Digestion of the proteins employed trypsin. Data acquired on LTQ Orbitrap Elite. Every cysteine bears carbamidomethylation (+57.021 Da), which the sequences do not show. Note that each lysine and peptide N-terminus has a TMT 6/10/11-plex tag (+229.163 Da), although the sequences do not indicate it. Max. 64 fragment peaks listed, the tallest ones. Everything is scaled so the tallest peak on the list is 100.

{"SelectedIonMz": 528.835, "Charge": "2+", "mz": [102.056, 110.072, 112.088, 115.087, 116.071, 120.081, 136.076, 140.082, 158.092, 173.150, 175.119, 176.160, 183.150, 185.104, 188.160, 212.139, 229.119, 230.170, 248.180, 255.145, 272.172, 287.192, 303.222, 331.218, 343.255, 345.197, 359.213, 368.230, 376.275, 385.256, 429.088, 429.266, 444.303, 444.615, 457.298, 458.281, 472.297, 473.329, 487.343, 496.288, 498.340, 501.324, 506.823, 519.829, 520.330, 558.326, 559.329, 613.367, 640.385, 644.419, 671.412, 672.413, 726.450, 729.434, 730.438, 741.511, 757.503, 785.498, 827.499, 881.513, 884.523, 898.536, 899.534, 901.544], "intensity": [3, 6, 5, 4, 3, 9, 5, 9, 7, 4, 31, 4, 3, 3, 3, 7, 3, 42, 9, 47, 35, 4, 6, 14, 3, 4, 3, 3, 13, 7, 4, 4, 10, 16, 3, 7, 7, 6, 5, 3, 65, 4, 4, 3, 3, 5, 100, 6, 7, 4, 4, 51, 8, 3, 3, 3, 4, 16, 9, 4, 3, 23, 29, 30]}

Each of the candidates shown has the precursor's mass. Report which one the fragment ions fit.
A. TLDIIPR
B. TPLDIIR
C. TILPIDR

A
Matching b and y ions: 11 for A, 3 for B and 5 for C.

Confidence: near certain, 99%
Fragment matches: 175.119 y1, 272.172 y2, 385.256 y3, 498.340 y4, 613.367 y5, 726.450 y6, 331.218 b1, 444.303 b2, 559.329 b3, 672.413 b4, 785.498 b5, 158.092 y1-NH3, 255.145 y2-NH3, 368.230 y3-NH3, 303.222 a1, 644.419 a4, 757.503 a5, 519.829 prec-H2O 2+, 229.119 internal LD, 112.088 immonium R-NH3, 230.170 cleaved tag